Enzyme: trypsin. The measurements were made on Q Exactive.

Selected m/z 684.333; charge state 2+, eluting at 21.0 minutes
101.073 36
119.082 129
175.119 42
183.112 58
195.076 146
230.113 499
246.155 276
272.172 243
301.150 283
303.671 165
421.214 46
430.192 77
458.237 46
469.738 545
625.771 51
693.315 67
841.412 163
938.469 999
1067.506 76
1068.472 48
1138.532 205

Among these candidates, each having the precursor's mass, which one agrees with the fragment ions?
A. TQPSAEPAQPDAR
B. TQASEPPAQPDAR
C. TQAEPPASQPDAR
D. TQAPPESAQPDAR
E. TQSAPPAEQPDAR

C

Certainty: 99%
Fragment matches:
y1	175.12
b2	230.11
y2	246.16
b3	301.15
y8++	421.21
b4	430.19
y4	458.24
y9++	469.74
y8	841.41
y9	938.47
y10	1067.51
y11	1138.53